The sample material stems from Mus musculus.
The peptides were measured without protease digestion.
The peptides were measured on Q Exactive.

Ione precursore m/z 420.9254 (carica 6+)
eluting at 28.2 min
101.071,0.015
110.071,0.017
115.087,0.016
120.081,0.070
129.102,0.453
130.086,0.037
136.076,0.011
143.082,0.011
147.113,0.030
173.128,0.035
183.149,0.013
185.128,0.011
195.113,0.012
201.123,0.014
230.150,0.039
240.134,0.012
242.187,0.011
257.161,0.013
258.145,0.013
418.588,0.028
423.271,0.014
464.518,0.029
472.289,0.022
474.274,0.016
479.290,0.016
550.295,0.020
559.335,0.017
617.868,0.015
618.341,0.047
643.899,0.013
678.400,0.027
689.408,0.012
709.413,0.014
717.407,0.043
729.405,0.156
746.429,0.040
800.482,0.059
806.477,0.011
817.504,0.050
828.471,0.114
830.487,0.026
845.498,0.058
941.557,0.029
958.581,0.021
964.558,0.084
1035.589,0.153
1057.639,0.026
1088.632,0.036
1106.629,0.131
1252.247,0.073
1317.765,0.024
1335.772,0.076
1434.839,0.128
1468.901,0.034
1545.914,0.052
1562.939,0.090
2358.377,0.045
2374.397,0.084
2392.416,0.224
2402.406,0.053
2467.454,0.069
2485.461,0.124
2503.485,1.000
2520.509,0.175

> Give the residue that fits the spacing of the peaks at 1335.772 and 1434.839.
The spacing comes out at 99.067. That corresponds to valine (V), residue mass 99.068.

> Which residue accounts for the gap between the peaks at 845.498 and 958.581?
Gap of 113.083 observed, consistent with residue mass 113.084 for leucine or isoleucine (L/I).

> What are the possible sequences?
KTVRFNVLKVTKAAGTKKQFQK
Confidence: confident

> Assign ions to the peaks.
101.071: imm(Q), 115.087: int AA-CO, 120.081: imm(F), 129.102: y1-H2O, 130.086: y1-NH3, 143.082: int AA, 147.113: y1, 173.128: int TV-CO, 201.123: int TV, 230.150: b2, 242.187: int LK, 257.161: y2-H2O, 258.145: y2-NH3, 474.274: y8-NH3++, 550.295: y4, 617.868: y11++, 643.899: b11++, 678.400: y5, 709.413: y13-NH3++, 729.405: b6-NH3, 746.429: b6, 806.477: y6, 817.504: a7, 828.471: b7-NH3, 845.498: b7, 941.557: b8-NH3, 958.581: b8, 964.558: y8, 1035.589: y9, 1088.632: y10-H2O, 1106.629: y10, 1317.765: y12-H2O, 1335.772: y12, 1434.839: y13, 1468.901: b13-NH3, 1545.914: y14-NH3, 1562.939: y14, 2374.397: b21, 2392.416: y21, 2520.509: prec